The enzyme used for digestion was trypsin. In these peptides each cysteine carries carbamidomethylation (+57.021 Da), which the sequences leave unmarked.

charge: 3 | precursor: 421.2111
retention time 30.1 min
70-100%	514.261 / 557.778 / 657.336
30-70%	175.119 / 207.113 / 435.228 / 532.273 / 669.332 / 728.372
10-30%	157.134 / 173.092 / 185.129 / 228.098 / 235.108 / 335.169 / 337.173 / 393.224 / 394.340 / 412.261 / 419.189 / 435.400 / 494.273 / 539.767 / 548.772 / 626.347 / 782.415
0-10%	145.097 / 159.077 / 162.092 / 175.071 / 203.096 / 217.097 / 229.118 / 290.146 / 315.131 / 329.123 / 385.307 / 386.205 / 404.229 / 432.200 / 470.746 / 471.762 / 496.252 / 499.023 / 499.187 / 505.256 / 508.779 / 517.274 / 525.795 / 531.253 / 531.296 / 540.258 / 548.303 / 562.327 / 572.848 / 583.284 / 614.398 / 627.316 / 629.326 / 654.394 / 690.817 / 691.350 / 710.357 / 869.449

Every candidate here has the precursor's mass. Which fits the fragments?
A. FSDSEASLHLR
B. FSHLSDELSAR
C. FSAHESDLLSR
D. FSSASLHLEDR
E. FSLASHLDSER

FSSASLHLEDR, option D.

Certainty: near certain, 99%
Peak labels:
159.077 → int. SA
175.071 → int. SS
175.119 → y1
207.113 → a2
217.097 → b2-H2O
235.108 → b2
290.146 → y2
335.169 → y5^2
419.189 → y3
435.228 → y7^2
470.746 → y8^2
505.256 → y9-H2O^2
514.261 → y9^2
532.273 → y4
548.772 → y10-H2O^2
557.778 → y10^2
669.332 → y5
782.415 → y6
869.449 → y7